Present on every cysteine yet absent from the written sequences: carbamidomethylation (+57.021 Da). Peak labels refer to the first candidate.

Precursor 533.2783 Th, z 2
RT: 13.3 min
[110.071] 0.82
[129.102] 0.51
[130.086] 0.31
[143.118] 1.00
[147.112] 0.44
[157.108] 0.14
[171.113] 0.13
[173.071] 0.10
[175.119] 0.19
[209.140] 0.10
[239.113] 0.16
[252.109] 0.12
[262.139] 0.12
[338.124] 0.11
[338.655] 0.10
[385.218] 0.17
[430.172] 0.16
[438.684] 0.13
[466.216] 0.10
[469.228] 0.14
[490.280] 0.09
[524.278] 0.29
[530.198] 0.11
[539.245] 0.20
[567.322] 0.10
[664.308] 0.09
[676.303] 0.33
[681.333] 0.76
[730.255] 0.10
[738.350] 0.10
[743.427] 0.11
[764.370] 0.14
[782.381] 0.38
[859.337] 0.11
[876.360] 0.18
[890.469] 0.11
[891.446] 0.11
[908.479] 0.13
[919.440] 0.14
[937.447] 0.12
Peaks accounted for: y1 = 147.112; y3 = 385.218; b5 = 681.333; b6 = 782.381; b7 = 919.440; y1-H2O = 129.102; y1-NH3 = 130.086; b5-NH3 = 664.308; b6-H2O = 764.370; a7 = 891.446; TH internal = 239.113; immonium H = 110.071
Match: RYVFDTHK
Match probability: 90%
Mods: none
Chemical formula: C49H72N14O13
Calculated monoisotopic mass: 1064.5403 Da
Precursor error: +1.6 ppm
Explained intensity: 46%
Bonds covered: 3 of 7
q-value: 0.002
Protein match: Selenocysteine-specific elongation factor (EEFSEC, P57772)
Residues: 583-590
Organism: Homo sapiens

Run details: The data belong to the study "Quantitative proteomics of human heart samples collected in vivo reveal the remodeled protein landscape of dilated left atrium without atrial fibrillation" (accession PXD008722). The sample originates from Homo sapiens. Recorded for this sample: material: right atrium biopsy; clinical group: mitral valve regurgitation; fraction: 11. Protease for the digest: trypsin. How were the spectra acquired? On Q Exactive, using HCD.